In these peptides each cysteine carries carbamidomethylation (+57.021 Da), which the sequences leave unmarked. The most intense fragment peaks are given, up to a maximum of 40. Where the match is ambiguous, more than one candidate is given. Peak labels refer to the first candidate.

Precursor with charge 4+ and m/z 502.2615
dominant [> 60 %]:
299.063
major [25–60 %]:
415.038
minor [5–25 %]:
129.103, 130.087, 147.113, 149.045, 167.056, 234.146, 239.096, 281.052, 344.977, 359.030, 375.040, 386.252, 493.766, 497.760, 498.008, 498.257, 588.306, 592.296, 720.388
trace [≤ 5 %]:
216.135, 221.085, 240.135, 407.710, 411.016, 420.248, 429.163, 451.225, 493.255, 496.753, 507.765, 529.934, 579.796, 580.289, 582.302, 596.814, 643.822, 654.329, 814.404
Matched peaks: 147.113 = y1 +K | 234.146 = y2 +S | 420.248 = y4 +SV | 592.296 = y6 +GD | 720.388 = y7 +K | 496.753 = y10^2 +SGQ | 596.814 = y12^2 +SL | 654.329 = y13^2 +D | 386.252 = b3 +RTK | 814.404 = b7 | 407.710 = b7^2 | 451.225 = b8^2 +S | 507.765 = b9^2 +L | 579.796 = b11^2 +SG | 643.822 = b12^2 +Q | 129.103 = y1-H2O | 130.087 = y1-NH3 | 216.135 = y2-H2O | 588.306 = y12-NH3^2 | 497.760 = precursor-H2O^4 | 498.008 = precursor-NH3^4 | 429.163 = int PSED | 498.257 = precursor-NH3^4+i
Interpretation: RTKPSEDSLSGQKGDSVSK
Certainty: 0.99
Runners-up: none in contention
Formula: C81H140N26O33; Intensity explained: 41%; Organism: Homo sapiens; Order not shown by the fragments: R1-K3, P4-E6, S10-G11, G14-D15, S16-V17

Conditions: The sample is from Homo sapiens. Fragmentation technique: HCD.